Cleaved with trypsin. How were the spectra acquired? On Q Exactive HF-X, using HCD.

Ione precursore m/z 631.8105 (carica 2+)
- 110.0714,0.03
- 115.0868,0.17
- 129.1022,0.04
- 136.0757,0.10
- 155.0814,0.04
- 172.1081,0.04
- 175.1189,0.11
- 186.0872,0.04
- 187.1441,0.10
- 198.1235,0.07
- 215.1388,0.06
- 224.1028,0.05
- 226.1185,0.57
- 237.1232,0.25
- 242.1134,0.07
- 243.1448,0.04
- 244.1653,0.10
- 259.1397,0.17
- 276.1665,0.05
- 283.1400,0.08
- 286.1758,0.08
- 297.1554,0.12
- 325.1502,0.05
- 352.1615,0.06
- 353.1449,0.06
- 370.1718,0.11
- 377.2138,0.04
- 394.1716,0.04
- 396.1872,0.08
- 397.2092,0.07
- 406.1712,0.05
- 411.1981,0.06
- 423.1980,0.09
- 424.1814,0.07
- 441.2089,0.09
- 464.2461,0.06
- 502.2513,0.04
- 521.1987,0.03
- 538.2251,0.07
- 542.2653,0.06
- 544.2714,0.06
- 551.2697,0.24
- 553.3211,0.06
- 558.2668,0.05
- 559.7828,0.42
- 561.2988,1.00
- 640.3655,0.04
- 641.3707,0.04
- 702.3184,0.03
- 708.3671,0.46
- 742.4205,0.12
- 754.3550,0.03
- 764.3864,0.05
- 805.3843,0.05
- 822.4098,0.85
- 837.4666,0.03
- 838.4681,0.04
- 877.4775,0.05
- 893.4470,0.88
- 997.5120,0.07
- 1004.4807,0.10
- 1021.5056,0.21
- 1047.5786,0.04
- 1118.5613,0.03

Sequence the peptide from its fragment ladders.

With a charge of 2+, the precursor at m/z 631.8105 amounts to 1261.606 Da as a neutral molecule.

y fragments, read from the C-terminus, starting with one water and one proton (19.018):
y1 175.1189: +156.1011 = R
y2 276.1665: +101.0476 = T
y3 377.2138: +101.0473 = T
y4 464.2461: +87.0323 = S
y5 561.2988: +97.0527 = P
y6 708.3671: +147.0683 = F
y7 822.4098: +114.0427 = N
y8 893.4470: +71.0372 = A
y9 1021.5056: +128.0586 = Q
y10 1118.5613: +97.0557 = P
Step from the last y ion to MH+: 144.05 = possibly G + S

b ladder (N-terminus first), start = proton (1.007):
b? 242.1134: +241.1061 = a stretch of undetermined residues
b? 370.1718: +128.0584 = Q
b? 441.2089: +71.0371 = A
b? 702.3184: +261.1095 = possibly F + N

These singly charged ions give only part of the sequence: [gap 144.05]PQANFPSTTR.

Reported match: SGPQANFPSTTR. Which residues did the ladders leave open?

The gap of 144.05 is SG, calculated 144.053.
Whole peptide: calculated 1261.605 Da, measured 1261.606.

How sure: 0.99
Ion assignments: y1 175.1189, y2 276.1665, y3 377.2138, y4 464.2461, y5 561.2988, y6 708.3671, y7 822.4098, y8 893.4470, y9 1021.5056, y10 1118.5613, y10^2+ 559.7828, b3 242.1134, b4 370.1718, b5 441.2089, b7 702.3184, y2-NH3 259.1397, y5-NH3 544.2714, y7-NH3 805.3843, y9-NH3 1004.4807, y9-H2O^2+ 502.2513, y10-NH3^2+ 551.2697, b3-H2O 224.1028, b4-H2O 352.1615, b4-NH3 353.1449, b5-H2O 423.1980, b5-NH3 424.1814, b6-NH3 538.2251, int(GP) 155.0814, int(AN) 186.0872, int(PQ-CO) 198.1235, int(PQ) 226.1185, int(GPQ) 283.1400, int(PQA) 297.1554, int(PQAN) 411.1981, int(PQANF) 558.2668